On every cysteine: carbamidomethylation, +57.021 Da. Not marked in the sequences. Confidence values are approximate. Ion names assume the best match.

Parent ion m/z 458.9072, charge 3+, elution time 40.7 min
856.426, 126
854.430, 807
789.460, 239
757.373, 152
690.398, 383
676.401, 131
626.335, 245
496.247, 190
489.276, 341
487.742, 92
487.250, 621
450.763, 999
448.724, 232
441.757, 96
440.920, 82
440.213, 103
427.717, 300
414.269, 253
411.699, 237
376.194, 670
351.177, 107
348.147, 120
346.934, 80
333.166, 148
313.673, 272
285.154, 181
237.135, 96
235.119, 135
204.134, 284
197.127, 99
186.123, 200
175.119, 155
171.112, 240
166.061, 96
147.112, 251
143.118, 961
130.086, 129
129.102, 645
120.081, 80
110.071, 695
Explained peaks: 175.119 y1 | 376.194 y4 | 489.276 y5 | 626.335 y6 | 313.673 y6²⁺ | 757.373 y7 | 854.430 y8 | 427.717 y8²⁺ | 496.247 y9²⁺ | 171.112 b2 | 285.154 b3 | 143.118 a2 | 235.119 int(HP) | 237.135 int(VH) | 351.177 int(NVH) | 110.071 immonium H
Interpretation: GLNVHPMHIGGSR
Assignment confidence: 99%
PTMs: none; Chemical formula: C58H95N21O16S; Explained intensity: 49%; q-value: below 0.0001; Source protein: UPF0173 metal-dependent hydrolase BATR1942_12435 (BATR1942_12435, A0ABM5LZS8); Precursor neutral mass: 1373.700 Da

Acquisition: The sample was obtained from Bacillus atrophaeus ATCC 9372. Sample details: strain: ATCC 9372; material: spores; extract: SDS-PAGE single band, trypsin digest. Proteolysis: trypsin. For these measurements the instrument was Q Exactive HF.